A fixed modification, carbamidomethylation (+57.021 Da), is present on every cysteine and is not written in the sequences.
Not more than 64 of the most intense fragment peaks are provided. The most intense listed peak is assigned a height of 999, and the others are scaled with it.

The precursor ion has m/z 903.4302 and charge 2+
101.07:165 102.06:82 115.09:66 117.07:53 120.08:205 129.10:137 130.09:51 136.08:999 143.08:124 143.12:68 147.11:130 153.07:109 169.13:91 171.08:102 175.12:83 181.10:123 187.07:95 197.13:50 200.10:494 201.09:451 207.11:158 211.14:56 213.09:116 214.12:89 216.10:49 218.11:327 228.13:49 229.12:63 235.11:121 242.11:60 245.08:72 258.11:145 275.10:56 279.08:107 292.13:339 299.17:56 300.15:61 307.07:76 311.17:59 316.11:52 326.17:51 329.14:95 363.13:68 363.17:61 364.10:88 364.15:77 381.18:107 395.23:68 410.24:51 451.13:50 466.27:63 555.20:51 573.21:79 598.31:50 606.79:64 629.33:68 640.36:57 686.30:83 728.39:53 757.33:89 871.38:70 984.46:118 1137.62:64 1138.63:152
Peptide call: AADEGELANLLDAAAYQA
Est. probability: 99%
PTMs: none
Formula: C77H120N20O30
Calculated mass: 1804.8479 Da
Precursor mass error: -1.1 ppm
Bonds covered: 9 of 17
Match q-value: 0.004
Measured neutral mass: 1804.846 Da
Cleavage: one end was not made by the enzyme
Order not shown by the fragments: E4-E6, L11-A15, Q17-A18
Explained peaks: 218.11 -> y2, 381.18 -> y3, 143.08 -> b2, 258.11 -> b3, 573.21 -> b6, 686.30 -> b7, 757.33 -> b8, 871.38 -> b9, 984.46 -> b10, 200.10 -> y2-H2O, 201.09 -> y2-NH3, 363.17 -> y3-H2O, 364.15 -> y3-NH3, 555.20 -> b6-H2O, 115.09 -> a2, 214.12 -> int(AAA), 299.17 -> int(LAN), 300.15 -> int(GEL), 316.11 -> int(ADE), 329.14 -> int(DAAA), 101.07 -> imm(Q), 102.06 -> imm(E), 136.08 -> imm(Y)

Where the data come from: The enzyme used for digestion was trypsin. The measurements used Q Exactive HF as the mass spectrometer and HCD for fragmentation.